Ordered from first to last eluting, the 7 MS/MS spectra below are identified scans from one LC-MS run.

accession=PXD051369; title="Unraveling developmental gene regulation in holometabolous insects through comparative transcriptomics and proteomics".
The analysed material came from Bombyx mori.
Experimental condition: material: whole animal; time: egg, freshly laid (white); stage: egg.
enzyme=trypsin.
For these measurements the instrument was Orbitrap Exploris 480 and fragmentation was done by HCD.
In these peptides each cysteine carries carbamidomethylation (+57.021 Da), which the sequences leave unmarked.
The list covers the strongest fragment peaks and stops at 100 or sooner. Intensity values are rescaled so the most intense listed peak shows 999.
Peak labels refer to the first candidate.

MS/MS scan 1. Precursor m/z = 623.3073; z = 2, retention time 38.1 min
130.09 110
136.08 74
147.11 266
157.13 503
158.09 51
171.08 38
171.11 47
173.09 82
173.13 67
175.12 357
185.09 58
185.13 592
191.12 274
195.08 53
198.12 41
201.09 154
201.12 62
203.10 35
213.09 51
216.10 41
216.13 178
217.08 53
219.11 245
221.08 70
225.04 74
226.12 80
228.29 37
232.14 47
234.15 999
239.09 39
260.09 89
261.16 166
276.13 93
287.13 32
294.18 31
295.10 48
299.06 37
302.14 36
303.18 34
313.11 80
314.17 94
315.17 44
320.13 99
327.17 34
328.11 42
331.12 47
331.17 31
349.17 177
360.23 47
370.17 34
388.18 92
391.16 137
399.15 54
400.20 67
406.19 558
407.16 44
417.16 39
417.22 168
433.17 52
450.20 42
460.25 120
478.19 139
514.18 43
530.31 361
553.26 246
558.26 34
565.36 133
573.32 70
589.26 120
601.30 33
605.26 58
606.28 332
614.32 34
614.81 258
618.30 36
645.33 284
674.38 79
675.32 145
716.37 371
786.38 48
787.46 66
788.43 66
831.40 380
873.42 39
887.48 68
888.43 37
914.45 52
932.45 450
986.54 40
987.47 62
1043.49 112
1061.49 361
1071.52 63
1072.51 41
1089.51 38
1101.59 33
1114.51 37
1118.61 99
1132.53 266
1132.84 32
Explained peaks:
- 185.13: b_2
- 157.13: a_2
- 932.45: y_8
- 831.40: y_7
- 716.37: y_6
- 530.31: y_4
- 1061.49: y_9
- 175.12: y_1
- 645.33: y_5
- 1132.53: y_10
- 417.22: y_3
- 314.17: b_3
- 400.20: y_3-NH3
- 158.09: y_1-NH3
- 1114.51: y_10-H2O
- 302.14: int. AET
- 558.26: y_10-NH3^2
- 303.18: y_2
Match: IAETDADINQR (99%)
Formula: C50H84N16O21
Monoisotopic mass: 1244.5997 Da
Explained intensity: 35%
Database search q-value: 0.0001
From protein: 17S U2 SnRNP complex component HTATSF1 (A0A8R2AFY2)
Species: Bombyx mori

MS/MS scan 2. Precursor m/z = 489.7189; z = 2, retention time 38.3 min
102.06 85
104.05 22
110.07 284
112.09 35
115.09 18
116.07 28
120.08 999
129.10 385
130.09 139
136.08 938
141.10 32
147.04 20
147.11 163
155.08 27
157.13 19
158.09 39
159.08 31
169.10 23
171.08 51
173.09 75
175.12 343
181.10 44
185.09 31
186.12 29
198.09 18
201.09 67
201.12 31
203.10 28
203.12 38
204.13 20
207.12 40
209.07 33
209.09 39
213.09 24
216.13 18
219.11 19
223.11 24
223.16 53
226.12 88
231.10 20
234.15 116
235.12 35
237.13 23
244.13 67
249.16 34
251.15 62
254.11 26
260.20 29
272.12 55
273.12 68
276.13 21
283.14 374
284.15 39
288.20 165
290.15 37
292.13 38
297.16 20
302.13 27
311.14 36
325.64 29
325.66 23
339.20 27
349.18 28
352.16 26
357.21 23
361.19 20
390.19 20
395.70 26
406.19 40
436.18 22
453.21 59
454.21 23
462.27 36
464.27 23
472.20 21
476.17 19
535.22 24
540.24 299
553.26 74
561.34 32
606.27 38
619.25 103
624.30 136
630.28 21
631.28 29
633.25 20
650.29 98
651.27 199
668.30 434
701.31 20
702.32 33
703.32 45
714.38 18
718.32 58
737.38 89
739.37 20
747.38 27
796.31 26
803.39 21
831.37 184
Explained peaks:
- 120.08: imm F
- 136.08: imm Y
- 668.30: y_5
- 283.14: a_2
- 175.12: y_1
- 540.24: y_4
- 651.27: y_5-NH3
- 831.37: y_6
- 650.29: y_5-H2O
- 273.12: y_2-NH3
- 453.21: y_3
- 158.09: y_1-NH3
- 292.13: int. YQ
- 290.15: y_2
- 311.14: b_2
- 112.09: imm R-NH3
- 436.18: y_3-NH3
Match: FYQSYDR (99%)
Formula: C45H59N11O14
Monoisotopic mass: 977.4243 Da
Explained intensity: 51%
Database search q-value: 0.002

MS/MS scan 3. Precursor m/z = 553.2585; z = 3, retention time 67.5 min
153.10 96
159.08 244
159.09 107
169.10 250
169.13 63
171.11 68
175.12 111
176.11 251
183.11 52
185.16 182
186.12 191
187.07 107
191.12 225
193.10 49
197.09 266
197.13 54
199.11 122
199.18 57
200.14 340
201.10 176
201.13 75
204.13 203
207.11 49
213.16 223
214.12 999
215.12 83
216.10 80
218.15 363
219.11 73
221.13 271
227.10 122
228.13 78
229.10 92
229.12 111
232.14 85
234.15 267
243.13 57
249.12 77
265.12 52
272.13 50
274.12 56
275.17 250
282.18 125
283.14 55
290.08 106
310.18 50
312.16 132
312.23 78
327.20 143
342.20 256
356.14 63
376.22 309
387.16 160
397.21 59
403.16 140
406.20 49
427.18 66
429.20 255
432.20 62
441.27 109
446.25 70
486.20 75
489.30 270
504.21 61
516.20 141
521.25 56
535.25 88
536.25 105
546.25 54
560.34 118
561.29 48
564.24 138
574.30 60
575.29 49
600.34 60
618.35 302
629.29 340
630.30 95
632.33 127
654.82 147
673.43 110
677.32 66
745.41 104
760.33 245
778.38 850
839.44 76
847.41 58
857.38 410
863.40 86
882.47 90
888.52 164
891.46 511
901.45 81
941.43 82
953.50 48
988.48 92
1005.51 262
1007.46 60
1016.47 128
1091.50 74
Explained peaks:
- 218.15: y_2
- 200.14: y_2-H2O
- 159.08: a_2
- 654.82: y_12^2
- 632.33: y_6
- 187.07: b_2
- 745.41: y_7
- 882.47: y_8
- 215.12: y_4-NH3^2
- 201.13: y_2-NH3
- 446.25: y_4
- 953.50: y_9
- 561.29: y_5
Match: DAYPEEAHIADLDAK (90%)
Formula: C72H108N18O27
Monoisotopic mass: 1656.7631 Da
Explained intensity: 12%
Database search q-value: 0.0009
From protein: ATP-citrate synthase (A0A8R2R5N8)
Species: Bombyx mori
Further peaks fit a co-eluting peptide: VNICELTAGK/2 at m/z 552.79, with y_2 204.13, b_2 214.12, y_3 275.17, b_3 327.20, y_4 376.22, y_5 489.30, y_6 618.35, y_7 778.38, y_8 891.46, y_9 1005.51

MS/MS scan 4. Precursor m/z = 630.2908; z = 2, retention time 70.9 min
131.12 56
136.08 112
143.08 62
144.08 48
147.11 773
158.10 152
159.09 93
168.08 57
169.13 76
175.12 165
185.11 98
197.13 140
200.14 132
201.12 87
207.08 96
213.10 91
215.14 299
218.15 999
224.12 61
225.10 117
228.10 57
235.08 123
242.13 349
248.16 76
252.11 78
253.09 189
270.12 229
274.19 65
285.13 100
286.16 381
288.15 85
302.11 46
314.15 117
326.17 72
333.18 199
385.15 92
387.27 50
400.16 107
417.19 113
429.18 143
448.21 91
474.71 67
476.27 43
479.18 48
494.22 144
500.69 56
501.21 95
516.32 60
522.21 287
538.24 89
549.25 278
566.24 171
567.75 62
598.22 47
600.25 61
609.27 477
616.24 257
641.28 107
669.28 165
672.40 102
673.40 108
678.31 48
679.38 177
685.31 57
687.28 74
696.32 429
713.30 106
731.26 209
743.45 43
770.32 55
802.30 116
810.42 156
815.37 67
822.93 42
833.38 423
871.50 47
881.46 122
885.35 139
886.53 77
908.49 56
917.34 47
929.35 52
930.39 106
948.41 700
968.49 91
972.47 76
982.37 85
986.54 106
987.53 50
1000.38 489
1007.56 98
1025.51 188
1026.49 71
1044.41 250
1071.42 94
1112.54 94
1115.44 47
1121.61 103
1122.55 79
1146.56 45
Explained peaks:
- 1025.51: y_9
- 679.38: y_5
- 175.12: y_1
- 810.42: y_6
- 235.08: b_2
- 881.46: y_7
- 136.08: imm Y
- 207.08: a_2
- 1112.54: y_10
- 968.49: y_8
- 274.19: y_2
- 516.32: y_4
- 228.10: b_3-CH4SO
- 387.27: y_3
Match: M[Oxidation]SGSAMYELVR (90%)
Formula: C52H86N14O18S2
Monoisotopic mass: 1258.5686 Da
Explained intensity: 11%
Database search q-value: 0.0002
From protein: H(+)-transporting two-sector ATPase (100037424, A1E9B3)
Species: Bombyx mori

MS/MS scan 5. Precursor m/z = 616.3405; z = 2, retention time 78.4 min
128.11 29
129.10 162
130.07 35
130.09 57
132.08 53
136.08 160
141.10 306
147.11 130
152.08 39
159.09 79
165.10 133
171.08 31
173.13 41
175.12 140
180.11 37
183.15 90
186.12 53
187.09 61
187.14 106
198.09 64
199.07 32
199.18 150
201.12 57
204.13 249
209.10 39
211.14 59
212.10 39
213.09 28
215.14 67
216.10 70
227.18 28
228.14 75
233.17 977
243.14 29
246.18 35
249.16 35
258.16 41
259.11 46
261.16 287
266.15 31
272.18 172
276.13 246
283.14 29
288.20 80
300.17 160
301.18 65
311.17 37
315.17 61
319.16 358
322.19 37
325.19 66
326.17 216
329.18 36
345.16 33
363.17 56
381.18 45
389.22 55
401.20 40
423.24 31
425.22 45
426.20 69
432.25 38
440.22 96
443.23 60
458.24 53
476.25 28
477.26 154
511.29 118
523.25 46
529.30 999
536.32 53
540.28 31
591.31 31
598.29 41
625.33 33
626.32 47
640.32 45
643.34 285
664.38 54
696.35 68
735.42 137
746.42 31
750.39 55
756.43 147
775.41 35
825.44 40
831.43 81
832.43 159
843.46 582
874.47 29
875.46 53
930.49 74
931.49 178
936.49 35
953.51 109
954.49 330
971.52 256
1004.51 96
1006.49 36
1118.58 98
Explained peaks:
- 529.30: y_5
- 233.17: a_2
- 843.46: y_8
- 319.16: y_3
- 954.49: y_9-NH3
- 261.16: b_2
- 643.34: y_6
- 971.52: y_9
- 204.13: y_2
- 276.13: int. FQ
- 326.17: int. PID
- 129.10: y_1-H2O
- 477.26: y_9-H2O^2
- 756.43: y_7
- 147.11: y_1
- 511.29: y_5-H2O
- 953.51: y_9-H2O
- 1118.58: y_10
- 440.22: int. NPID
- 183.15: int. PI-CO
- 228.14: int. LN
- 216.10: int. QS
- 198.09: int. QS-H2O
- 315.17: int. SLN
- 443.23: int. QSLN
- 211.14: int. PI
- 201.12: int. SL
- 130.09: y_1-NH3
- 363.17: int. FQS
- 389.22: b_3
- 458.24: b_4-H2O
- 186.12: y_2-H2O
- 626.32: y_6-NH3
- 173.13: int. SL-CO
- 212.10: int. NP
- 432.25: y_4
- 311.17: int. QSL-H2O
- 329.18: int. QSL
- 625.33: y_6-H2O
- 345.16: int. FQS-H2O
- 476.25: b_4
Match: IFQSLNPIDGK (99%)
Formula: C56H90N14O17
Monoisotopic mass: 1230.6608 Da
Explained intensity: 63%
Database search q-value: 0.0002

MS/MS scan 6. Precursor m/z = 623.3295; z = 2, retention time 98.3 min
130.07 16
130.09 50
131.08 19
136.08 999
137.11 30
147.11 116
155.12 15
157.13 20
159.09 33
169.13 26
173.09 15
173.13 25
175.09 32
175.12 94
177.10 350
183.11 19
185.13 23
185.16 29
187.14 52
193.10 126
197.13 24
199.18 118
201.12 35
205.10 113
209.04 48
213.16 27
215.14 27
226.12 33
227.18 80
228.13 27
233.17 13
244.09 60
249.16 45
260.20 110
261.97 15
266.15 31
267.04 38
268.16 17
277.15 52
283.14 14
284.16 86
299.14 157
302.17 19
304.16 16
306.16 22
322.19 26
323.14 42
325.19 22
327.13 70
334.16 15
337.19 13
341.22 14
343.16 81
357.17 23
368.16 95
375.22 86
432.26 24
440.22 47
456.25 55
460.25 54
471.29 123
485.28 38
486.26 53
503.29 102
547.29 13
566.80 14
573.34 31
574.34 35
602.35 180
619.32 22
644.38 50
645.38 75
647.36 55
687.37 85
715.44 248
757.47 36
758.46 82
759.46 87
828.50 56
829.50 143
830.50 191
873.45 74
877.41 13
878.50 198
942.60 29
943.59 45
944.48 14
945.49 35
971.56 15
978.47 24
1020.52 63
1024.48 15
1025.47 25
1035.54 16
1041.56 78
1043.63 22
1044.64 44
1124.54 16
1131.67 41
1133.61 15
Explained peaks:
- 136.08: imm Y
- 177.10: a_2
- 715.44: y_6
- 878.50: y_7
- 602.35: y_5
- 299.14: int. YY-CO
- 147.11: y_1
- 205.10: b_2
- 260.20: y_2
- 503.29: y_4
- 368.16: b_3
- 375.22: y_3
- 343.16: int. VQD
- 1041.56: y_8
- 327.13: int. YY
- 244.09: int. QD
- 456.25: int. LVQD
- 277.15: int. YL
- 130.09: y_1-NH3
- 440.22: int. YYL
- 249.16: int. YL-CO
- 485.28: y_4-H2O
- 185.16: int. LV-CO
- 228.13: int. VQ
- 213.16: int. LV
- 341.22: int. LVQ
Match: GFYYLVQDLK (99%)
Formula: C61H88N12O16
Monoisotopic mass: 1244.6441 Da
Explained intensity: 53%
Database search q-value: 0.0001
From protein: Mago nashi (733069, Q5I200)
Species: Bombyx mori
Further peaks fit a co-eluting peptide: LSTIALALGVER/2 at m/z 621.88, with y_1 175.12, b_2 201.12, b_3 302.17, y_2 304.16, y_4 460.25, y_5 573.34, y_8 828.50

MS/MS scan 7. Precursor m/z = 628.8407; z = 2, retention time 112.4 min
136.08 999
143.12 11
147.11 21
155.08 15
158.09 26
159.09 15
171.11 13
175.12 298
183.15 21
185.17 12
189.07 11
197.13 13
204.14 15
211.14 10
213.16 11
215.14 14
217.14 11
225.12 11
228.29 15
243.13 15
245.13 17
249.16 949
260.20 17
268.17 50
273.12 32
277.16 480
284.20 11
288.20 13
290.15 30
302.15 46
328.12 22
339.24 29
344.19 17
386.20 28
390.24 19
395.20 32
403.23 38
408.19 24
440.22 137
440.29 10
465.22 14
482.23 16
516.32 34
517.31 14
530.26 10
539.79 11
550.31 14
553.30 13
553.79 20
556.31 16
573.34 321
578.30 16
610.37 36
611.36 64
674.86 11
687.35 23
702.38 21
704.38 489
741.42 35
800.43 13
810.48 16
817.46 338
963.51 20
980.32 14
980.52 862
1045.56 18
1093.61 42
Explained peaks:
- 136.08: imm Y
- 249.16: a_2
- 980.52: y_8
- 704.38: y_6
- 277.16: b_2
- 817.46: y_7
- 573.34: y_5
- 175.12: y_1
- 440.22: b_3
- 302.15: int. LMG
- 1093.61: y_9
- 403.23: y_3
- 516.32: y_4
- 273.12: y_2-NH3
- 290.15: y_2
- 386.20: y_3-NH3
- 158.09: y_1-NH3
- 408.19: int. YLM
- 687.35: y_6-NH3
- 963.51: y_8-NH3
- 390.24: int. IYL
- 556.31: y_5-NH3
- 800.43: y_7-NH3
- 171.11: int. GL
- 553.30: b_4
- 143.12: int. GL-CO
- 189.07: int. MG
- 284.20: int. GLL
Match: YIYLMGLLDR (99%)
Formula: C59H93N13O15S
Monoisotopic mass: 1255.6635 Da
Explained intensity: 88%
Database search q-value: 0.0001
From protein: Malic enzyme (100101182, A0A8R2GBT1)
Species: Bombyx mori